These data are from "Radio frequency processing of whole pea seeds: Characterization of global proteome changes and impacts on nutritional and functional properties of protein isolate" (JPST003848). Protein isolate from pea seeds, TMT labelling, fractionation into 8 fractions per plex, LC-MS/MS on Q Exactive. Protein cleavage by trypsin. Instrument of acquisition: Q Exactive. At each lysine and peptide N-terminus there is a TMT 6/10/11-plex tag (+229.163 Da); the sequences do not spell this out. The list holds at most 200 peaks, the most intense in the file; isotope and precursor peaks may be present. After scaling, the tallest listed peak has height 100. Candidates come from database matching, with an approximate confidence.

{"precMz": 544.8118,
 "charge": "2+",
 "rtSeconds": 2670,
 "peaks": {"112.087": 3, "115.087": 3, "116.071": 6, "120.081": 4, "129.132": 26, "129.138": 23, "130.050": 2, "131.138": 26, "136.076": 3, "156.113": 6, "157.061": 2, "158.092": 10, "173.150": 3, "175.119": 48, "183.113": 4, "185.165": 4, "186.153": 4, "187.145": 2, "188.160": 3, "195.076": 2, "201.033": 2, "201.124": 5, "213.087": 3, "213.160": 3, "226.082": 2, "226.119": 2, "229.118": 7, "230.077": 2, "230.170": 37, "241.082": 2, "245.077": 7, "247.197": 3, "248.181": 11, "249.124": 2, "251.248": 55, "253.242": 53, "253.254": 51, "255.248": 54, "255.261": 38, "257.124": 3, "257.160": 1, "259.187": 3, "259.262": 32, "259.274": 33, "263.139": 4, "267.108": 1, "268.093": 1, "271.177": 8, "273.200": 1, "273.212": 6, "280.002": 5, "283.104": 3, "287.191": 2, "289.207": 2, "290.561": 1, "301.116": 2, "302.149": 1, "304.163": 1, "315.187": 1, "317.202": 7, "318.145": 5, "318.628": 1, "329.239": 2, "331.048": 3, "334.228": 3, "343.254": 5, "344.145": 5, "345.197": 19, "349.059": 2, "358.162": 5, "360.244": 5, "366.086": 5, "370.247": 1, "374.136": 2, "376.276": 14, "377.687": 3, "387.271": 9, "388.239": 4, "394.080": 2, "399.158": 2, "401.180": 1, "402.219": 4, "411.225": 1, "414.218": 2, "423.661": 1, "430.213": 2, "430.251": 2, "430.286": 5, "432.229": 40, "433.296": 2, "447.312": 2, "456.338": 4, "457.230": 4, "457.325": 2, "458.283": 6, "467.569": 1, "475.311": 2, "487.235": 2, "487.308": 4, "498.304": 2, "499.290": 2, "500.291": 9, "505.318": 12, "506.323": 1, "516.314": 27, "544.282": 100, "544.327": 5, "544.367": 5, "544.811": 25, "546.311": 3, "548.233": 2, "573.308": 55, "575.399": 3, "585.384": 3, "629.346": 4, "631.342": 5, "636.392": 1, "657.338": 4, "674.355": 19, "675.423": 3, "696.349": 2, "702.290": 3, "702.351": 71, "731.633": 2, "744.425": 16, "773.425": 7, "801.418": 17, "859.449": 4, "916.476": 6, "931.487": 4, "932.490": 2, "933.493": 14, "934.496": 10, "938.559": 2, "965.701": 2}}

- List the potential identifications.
  1) DIDEVIR - very strong

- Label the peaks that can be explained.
  702.35  b4
573.31  b3
175.12  y1
230.17  tag ion
516.31  y4
131.14  reporter ion
129.13  reporter ion
544.81  precursor++
129.14  reporter ion
345.20  b1
674.36  a4
801.42  b5
744.43  y6
158.09  y1-NH3
387.27  y3
271.18  y2-NH3
773.43  a5
317.20  a1
458.28  b2
344.15  internal-DEV
631.34  y5
358.16  internal-IDE
430.29  a2
457.23  internal-IDEV
112.09  Imm-R-NH3
499.29  y4-NH3
498.30  y4-H2O
370.25  y3-NH3

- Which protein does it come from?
  aldehyde dehydrogenase (NAD(+)) (KIW84_041810, A0A9D4XAY2, Pisum sativum), residues 455 to 461; it is shared, with other genes numbering 1.